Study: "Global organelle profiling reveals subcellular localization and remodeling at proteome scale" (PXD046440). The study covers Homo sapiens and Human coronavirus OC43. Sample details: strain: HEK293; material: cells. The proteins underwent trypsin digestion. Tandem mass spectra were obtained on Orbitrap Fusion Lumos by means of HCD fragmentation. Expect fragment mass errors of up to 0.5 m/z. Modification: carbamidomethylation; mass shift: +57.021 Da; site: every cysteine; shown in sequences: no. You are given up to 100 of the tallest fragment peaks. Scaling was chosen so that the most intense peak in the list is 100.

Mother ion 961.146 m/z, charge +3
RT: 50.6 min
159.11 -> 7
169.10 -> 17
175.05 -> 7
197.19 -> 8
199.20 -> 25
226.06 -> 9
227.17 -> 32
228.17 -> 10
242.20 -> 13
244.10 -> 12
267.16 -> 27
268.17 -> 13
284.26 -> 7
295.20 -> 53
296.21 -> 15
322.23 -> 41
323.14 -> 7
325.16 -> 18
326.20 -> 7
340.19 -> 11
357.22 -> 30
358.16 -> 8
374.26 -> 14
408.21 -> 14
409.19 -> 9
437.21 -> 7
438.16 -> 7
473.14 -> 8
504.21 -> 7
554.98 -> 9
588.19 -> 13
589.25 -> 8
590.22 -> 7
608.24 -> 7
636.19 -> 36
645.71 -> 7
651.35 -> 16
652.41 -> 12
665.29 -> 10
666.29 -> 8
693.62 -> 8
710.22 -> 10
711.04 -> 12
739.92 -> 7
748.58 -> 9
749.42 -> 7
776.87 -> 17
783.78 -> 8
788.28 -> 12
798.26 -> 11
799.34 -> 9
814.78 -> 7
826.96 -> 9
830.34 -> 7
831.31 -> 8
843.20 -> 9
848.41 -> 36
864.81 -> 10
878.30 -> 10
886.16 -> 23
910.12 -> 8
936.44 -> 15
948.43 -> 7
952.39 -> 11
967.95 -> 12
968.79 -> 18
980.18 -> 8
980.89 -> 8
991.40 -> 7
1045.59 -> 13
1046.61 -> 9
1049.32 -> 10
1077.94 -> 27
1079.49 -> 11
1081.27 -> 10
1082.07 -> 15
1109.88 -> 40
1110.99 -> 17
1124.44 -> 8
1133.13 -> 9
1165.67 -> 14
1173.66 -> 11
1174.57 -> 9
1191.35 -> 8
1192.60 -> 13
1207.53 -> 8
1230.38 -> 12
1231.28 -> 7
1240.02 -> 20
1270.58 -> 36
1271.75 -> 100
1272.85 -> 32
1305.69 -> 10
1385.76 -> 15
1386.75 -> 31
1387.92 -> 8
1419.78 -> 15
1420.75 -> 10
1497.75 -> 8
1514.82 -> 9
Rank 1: IILPVQGPEPAAEM[Oxidation]PDVKAEDEVDFR (99%)
Theoretical neutral mass: 2880.4215 Da
Share of listed intensity explained: 28%
Bonds covered: 12 of 25
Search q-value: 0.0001
Interpreted peaks: y1 = 175.05, a2 = 199.20, b2 = 227.17, y2 = 322.23, b3 = 340.19, y9++ = 554.98, y17+++ = 645.71, y5 = 665.29, y13++ = 783.78, y14++ or y23+++ = 848.41, y17++ = 967.95, y19++ = 1081.27, y20++ = 1109.88, y21++ or b22++ = 1173.66, y10 = 1207.53, y23++ = 1271.75, y11-NH3 = 1305.69, y12 = 1419.78, y12 13C = 1420.75